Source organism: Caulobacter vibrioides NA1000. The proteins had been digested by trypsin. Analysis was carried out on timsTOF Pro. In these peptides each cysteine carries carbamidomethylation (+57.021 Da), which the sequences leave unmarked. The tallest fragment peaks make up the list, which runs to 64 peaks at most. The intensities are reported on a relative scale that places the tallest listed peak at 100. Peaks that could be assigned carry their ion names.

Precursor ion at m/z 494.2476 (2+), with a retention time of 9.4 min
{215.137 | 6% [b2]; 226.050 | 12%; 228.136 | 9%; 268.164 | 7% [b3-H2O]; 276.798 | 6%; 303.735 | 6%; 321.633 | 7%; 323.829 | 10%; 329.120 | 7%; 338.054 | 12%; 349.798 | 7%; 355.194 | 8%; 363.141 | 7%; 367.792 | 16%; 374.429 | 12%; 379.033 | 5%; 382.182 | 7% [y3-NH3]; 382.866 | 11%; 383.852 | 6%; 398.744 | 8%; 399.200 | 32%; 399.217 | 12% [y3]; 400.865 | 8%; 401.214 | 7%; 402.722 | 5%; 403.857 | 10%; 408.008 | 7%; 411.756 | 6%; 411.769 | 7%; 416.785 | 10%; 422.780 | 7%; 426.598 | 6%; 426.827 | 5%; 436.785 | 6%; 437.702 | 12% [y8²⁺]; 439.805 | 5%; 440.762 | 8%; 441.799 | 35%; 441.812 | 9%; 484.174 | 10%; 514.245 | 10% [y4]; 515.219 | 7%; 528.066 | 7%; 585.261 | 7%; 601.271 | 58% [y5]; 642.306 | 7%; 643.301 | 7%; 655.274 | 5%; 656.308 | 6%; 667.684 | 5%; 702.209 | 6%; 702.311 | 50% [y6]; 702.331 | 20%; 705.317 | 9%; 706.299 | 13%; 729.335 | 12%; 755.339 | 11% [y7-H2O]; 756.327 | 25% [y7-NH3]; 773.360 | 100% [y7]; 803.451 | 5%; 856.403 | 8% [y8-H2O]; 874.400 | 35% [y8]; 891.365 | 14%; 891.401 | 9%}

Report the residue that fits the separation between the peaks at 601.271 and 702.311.
Observed difference: 101.040. Matching residue: threonine (T). Residue mass: 101.048.

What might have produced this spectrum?
ITATSDSHR
Match probability: 99%

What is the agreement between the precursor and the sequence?
With a calculated m/z of 494.2463, the error comes to +2.6 ppm.

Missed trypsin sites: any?
No site was missed.

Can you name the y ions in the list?
y3, y4, y5, y6, y7 and y8.